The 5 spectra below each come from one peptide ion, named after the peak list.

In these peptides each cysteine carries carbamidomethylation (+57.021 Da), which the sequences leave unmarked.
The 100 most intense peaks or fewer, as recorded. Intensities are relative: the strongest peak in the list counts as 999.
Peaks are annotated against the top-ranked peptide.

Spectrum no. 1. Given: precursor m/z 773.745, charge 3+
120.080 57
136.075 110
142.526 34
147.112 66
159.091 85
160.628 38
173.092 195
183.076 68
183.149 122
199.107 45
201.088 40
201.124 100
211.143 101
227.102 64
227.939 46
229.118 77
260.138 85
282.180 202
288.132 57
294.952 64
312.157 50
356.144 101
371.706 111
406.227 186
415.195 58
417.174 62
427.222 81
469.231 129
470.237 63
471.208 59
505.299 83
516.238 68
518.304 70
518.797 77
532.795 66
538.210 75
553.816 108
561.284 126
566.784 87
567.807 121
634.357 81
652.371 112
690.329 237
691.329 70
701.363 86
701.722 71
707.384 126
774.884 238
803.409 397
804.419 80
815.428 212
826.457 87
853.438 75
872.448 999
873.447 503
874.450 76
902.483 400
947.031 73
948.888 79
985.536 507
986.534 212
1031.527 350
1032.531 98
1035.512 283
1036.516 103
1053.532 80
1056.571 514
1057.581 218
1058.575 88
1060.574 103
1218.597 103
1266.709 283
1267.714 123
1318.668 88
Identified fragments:
872.448: y8
1056.571: y10
985.536: y9
873.447: y8 13C
1035.512: b9-H2O
1266.709: y12
1057.581: y10 13C
815.428: y7
986.534: y9 13C
282.180: int. PLA
173.092: a2
406.227: y4
469.231: int. PEEL
1267.714: y12 13C
183.149: int. PL-CO
652.371: y6
136.075: Y immonium
1036.516: b9-H2O 13C
211.143: int. PL
356.144: int. PEE
201.124: y2-NH3
566.784: b10-H2O++
505.299: y5
634.357: y6-H2O
1053.532: b9
874.450: y8 13C2
538.210: b5-H2O
947.031: y17++
183.076: b2-H2O
147.112: y1
227.102: int. PE
470.237: int. PEEL 13C
120.080: F immonium
199.107: int. PE-CO
201.088: b2
Top hit: EAPEELKQQPLALGYFVSTAK, confident
Protein's organism: Homo sapiens | Precursor neutral mass: 2318.213 Da | Stretches of unproven order: E1-A2, P3-E4, E5-Q9, P10-L11, S18-A20

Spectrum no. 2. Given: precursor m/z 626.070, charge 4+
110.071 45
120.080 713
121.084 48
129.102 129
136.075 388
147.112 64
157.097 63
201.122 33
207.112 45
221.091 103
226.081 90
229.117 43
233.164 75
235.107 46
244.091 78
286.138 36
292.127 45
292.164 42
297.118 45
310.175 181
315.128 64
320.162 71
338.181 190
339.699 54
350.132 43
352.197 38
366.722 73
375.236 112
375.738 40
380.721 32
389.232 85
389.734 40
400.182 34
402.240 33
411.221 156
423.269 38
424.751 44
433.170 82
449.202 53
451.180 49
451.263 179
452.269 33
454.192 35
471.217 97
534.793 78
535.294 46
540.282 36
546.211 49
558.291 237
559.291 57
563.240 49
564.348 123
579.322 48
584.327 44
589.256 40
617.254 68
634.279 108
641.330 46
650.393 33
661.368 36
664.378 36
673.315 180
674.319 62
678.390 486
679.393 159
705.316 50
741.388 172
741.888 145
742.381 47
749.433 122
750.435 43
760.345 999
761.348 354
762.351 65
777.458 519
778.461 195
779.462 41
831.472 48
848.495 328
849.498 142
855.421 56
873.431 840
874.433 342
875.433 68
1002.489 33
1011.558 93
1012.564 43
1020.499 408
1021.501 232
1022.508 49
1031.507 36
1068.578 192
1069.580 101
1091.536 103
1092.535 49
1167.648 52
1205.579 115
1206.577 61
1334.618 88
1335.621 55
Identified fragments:
760.345: y6
873.431: y7
120.080: F immonium
777.458: b7
678.390: b6
1020.499: y8
136.075: Y immonium
761.348: y6 13C
874.433: y7 13C
848.495: b8
558.291: y4
1021.501: y8 13C
778.461: b7 13C
1068.578: b10
338.181: b3
310.175: y2
673.315: y5
451.263: b4
741.388: b14++
679.393: b6 13C
411.221: y3
741.888: b14++ 13C
849.498: b8 13C
129.102: y1-H2O
564.348: b5
1205.579: y10
1091.536: y9
221.091: int. YG
1069.580: b10 13C
1011.558: b9
226.081: int. EN-H2O
1334.618: y11
389.232: b7++
534.793: b10++
244.091: int. EN
320.162: int. YGV
875.433: y7 13C2
762.351: y6 13C2
147.112: y1
315.128: int. ENA
157.097: int. GV
674.319: y5 13C
1206.577: y10 13C
559.291: y4 13C
855.421: y7-H2O
1335.621: y11 13C
339.699: b6++
449.202: int. YGVE
1167.648: b11
1022.508: y8 13C2
1092.535: y9 13C
451.180: int. SDFT
831.472: b8-NH3
121.084: F immonium 13C
235.107: int. AY
535.294: b10++ 13C
207.112: int. AY-CO
297.118: int. ENA-H2O
292.127: int. AYG
110.071: H immonium
584.327: b11++
424.751: b8++
229.117: int. VE
350.132: int. SDF
1012.564: b9 13C
292.164: y2-H2O
779.462: b7 13C2
389.734: b7++ 13C
423.269: a4
352.197: int. THI
286.138: int. GVE
661.368: b6-NH3
540.282: y4-H2O
400.182: int. GVEN
650.393: a6
452.269: b4 13C
1002.489: y8-H2O
201.122: b2
380.721: b7-NH3++
Top hit: VTHILNVAYGVENAFLSDFTYK, confident
Protein's organism: Homo sapiens | Precursor neutral mass: 2500.251 Da | Stretches of unproven order: V1-T2

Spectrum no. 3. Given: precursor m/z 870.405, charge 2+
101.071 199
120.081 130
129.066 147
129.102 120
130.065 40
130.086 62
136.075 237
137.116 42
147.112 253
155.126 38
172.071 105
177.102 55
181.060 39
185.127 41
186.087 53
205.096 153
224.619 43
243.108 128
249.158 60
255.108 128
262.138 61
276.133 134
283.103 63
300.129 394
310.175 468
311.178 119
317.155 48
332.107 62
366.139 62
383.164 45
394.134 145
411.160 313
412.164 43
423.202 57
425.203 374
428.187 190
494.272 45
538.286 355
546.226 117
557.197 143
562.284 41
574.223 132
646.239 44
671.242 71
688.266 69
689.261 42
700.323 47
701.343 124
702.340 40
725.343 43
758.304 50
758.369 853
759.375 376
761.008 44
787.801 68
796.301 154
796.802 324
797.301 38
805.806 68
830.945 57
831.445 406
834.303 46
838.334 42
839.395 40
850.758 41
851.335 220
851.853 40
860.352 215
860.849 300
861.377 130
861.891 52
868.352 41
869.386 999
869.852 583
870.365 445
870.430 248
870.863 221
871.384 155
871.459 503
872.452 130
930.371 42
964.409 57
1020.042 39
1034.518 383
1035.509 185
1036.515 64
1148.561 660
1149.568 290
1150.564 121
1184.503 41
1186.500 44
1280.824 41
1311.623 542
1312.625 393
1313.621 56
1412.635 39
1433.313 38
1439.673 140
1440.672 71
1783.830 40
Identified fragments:
758.369: y6
1148.561: y9
1311.623: y10
310.175: y2
300.129: b4
1312.625: y10 13C
1034.518: y8
759.375: y6 13C
425.203: y3
538.286: y4
411.160: b5-NH3
1149.568: y9 13C
147.112: y1
136.075: Y immonium
851.335: b8-NH3
101.071: a2
428.187: b5
129.066: b2
1439.673: y11
574.223: b6-NH3
243.108: int. NQ
701.343: y5
1150.564: y9 13C2
129.102: y1-H2O
311.178: y2 13C
172.071: int. GN
1440.672: y11 13C
688.266: b7-NH3
283.103: b4-NH3
130.086: y1-NH3
964.409: b9-NH3
1313.621: y10 13C2
186.087: b3
412.164: b5-NH3 13C
868.352: b8
1184.503: b11-NH3
702.340: y5 13C
Top hit: GAGNQYNYIGYLDYK picked at isotope +1, probable
Protein's organism: Homo sapiens | Precursor neutral mass: 1738.795 Da (M+1 peak) | Stretches of unproven order: G1-A2

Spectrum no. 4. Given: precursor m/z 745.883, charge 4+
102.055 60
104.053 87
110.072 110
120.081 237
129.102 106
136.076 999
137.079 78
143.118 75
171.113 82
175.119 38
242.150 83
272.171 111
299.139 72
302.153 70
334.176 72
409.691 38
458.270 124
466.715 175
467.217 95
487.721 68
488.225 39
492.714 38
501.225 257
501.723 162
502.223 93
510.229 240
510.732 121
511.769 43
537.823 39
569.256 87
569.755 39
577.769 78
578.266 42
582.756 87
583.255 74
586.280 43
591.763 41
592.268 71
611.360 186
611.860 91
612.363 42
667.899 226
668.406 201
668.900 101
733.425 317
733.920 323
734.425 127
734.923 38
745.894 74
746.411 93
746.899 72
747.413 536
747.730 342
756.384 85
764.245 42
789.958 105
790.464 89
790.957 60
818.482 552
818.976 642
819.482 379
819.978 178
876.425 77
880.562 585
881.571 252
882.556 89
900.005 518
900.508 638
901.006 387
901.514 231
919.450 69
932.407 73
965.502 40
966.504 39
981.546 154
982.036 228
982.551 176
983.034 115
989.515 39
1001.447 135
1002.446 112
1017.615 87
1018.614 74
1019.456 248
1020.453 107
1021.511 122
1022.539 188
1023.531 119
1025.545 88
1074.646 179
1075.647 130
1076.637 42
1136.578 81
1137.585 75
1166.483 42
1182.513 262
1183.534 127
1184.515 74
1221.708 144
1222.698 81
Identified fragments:
136.076: Y immonium
900.508: y16++ 13C
880.562: y8
818.482: y15++
900.005: y16++
901.006: y16++ 13C2
733.920: y13++ 13C
733.425: y13++
1182.513: b10
501.225: b9-H2O++
881.571: y8 13C
1019.456: b9
510.229: b9++
120.081: F immonium
901.514: y16++ 13C3
667.899: y12++
668.406: y12++ 13C
611.360: y11++
1074.646: y10
466.715: b8++
501.723: b9-H2O++ 13C
981.546: y17++
1221.708: y11
1001.447: b9-H2O
1075.647: y10 13C
734.425: y13++ 13C2
458.270: y4
510.732: b9++ 13C
1002.446: b9-H2O 13C
272.171: y2
110.072: H immonium
1020.453: b9 13C
789.958: y14++
467.217: b8++ 13C
502.223: b9-H2O++ 13C2
611.860: y11++ 13C
790.464: y14++ 13C
104.053: M immonium
1017.615: y9
582.756: b10-H2O++
242.150: a3
171.113: a2
137.079: Y immonium 13C
1018.614: y9 13C
583.255: b10-H2O++ 13C
932.407: b8
334.176: int. YGL
302.153: int. GLM
612.363: y11++ 13C2
591.763: b10++
537.823: y10++
175.119: y1
734.923: y13++ 13C3
409.691: b7++
Top hit: TPARDYNNSYYGLMLFGHPLLVSVPR, confident
Protein's organism: Homo sapiens | Precursor neutral mass: 2979.503 Da | Stretches of unproven order: T1-N7, P19-V22, S23-V24

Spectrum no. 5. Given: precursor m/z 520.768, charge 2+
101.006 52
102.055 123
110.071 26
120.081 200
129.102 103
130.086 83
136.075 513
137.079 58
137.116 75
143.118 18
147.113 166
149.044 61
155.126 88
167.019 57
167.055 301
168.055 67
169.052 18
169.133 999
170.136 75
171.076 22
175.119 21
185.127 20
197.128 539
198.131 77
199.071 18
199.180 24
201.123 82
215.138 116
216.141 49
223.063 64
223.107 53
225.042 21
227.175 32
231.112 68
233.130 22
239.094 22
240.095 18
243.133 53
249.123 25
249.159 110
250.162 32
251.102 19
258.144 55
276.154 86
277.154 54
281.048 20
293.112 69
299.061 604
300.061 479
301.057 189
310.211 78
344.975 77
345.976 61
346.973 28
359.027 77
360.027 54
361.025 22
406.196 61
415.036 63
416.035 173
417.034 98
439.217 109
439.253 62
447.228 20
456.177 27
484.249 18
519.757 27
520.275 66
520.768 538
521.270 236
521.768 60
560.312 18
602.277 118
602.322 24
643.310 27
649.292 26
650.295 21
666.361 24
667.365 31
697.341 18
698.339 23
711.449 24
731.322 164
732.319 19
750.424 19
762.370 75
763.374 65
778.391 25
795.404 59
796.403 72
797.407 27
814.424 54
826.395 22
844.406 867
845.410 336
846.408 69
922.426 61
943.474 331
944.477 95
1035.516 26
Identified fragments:
169.133: a2
844.406: y6
197.128: b2
520.768: parent++
136.075: Y immonium
845.410: y6 13C
943.474: y7
521.270: parent++ 13C
147.113: y1
731.322: y5
102.055: E immonium
602.277: y4
215.138: int. LE-CO
439.217: y3
129.102: y1-H2O
944.477: y7 13C
276.154: y2
130.086: y1-NH3
310.211: b3
198.131: b2 13C
170.136: a2 13C
293.112: int. EY
846.408: y6 13C2
439.253: b4
406.196: int. LEY
521.768: parent++ 13C2
137.079: Y immonium 13C
258.144: y2-H2O
243.133: int. LE
456.177: int. EYY
602.322: b5
826.395: y6-H2O
732.319: y5 13C
Top hit: PVLEYYQ[Deamidated]K, confident
Protein's organism: Homo sapiens | Precursor neutral mass: 1039.521 Da | Stretches of unproven order: none

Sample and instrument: Species sampled: Homo sapiens. The proteins underwent trypsin digestion. Fragmentation by HCD.